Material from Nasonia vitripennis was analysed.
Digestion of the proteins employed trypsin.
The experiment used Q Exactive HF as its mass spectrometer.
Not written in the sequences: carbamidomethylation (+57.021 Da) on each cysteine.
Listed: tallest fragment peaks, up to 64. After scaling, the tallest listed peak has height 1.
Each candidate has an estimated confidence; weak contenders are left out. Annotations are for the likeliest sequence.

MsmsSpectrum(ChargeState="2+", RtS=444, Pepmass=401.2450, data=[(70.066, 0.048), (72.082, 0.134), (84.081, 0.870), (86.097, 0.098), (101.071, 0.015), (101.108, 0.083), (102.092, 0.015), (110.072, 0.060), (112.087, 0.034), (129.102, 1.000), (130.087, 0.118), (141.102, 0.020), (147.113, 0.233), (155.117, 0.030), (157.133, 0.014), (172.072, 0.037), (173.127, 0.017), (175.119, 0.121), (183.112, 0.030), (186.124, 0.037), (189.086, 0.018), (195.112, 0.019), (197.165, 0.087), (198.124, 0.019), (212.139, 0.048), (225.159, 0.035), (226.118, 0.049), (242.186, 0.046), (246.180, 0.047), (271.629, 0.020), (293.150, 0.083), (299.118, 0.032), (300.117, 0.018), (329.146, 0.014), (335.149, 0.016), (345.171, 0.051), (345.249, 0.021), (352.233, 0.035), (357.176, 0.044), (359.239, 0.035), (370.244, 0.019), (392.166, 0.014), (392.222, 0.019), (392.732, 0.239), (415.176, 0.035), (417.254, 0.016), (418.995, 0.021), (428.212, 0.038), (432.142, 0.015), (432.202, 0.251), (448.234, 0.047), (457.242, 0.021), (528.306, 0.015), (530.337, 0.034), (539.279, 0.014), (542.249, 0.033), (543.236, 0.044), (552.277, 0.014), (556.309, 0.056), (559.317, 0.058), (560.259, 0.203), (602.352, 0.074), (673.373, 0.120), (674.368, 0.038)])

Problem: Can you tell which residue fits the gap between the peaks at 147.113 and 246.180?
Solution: Here the gap is 99.067, a match for valine (V) with its residue mass of 99.068.

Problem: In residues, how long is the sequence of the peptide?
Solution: 8 residues in total.

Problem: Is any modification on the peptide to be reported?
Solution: No.

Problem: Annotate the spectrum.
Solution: y1 +K 147.113; y2 +V 246.180; y3 +V 345.249; y6 +GAE 602.352; b5 457.242; b6 +V 556.309; y1-H2O 129.102; y1-NH3 130.087; y5-NH3 528.306; b2-NH3 183.112; b6-NH3 539.279; a1 101.108; precursor-NH3²⁺ 392.732; AGAE internal 329.146; GAEV internal 357.176; imm(V) 72.082; imm(K-NH3) 84.081

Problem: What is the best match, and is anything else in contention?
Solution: KAGAEVVK
ID confidence: very high, 99%
Other contenders: none close

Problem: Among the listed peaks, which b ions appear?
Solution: b5 and b6.

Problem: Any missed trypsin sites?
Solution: Missed cleavages: 1; C-terminal to K1.

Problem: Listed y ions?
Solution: y1, y2, y3 and y6.